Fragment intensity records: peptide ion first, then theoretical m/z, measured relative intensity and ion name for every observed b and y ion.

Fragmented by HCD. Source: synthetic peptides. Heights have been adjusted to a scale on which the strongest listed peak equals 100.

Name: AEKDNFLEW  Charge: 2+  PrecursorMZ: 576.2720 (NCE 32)
201.0870 10 b2
205.0972 100 y1
329.1819 3 b3
334.1397 11 y2
353.1638 3 b6(2+)
444.2089 12 b4
558.2518 13 b5
705.3203 49 b6
818.4043 25 b7
947.4469 28 b8
951.4570 12 y7

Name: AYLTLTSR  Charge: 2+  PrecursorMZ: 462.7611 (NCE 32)
175.1190 7 y1
235.1077 41 b2
262.1510 5 y2
348.1918 4 b3
363.1987 19 y3
449.2395 2 b4
476.2827 34 y4
577.3304 100 y5
690.4145 97 y6
853.4778 3 y7

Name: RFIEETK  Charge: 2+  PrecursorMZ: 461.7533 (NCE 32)
147.1128 53 y1
248.1605 50 y2
273.6554 2 b4(2+)
304.1768 4 b2
377.2031 7 y3
388.7005 2 b6(2+)
417.2609 17 b3
506.2457 3 y4
546.3035 54 b4
619.3297 2 y5
675.3461 100 b5
776.3937 33 b6

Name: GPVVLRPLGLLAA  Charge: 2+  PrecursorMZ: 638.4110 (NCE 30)
155.0815 23 b2
161.0921 41 y2
254.1499 25 b3
274.1761 9 y3
353.2183 9 b4
416.7738 2 b8(2+)
445.2845 9 b9(2+)
466.3024 4 b5
501.8266 56 b10(2+)
558.3686 37 b11(2+)
593.8871 13 b12(2+)
622.4035 28 b6
654.4185 8 y7
810.5196 17 y8
832.5403 8 b8
889.5618 18 b9
923.6036 29 y9
1002.6459 100 b10
1022.6721 24 y10
1115.7300 41 b11
1121.7405 7 y11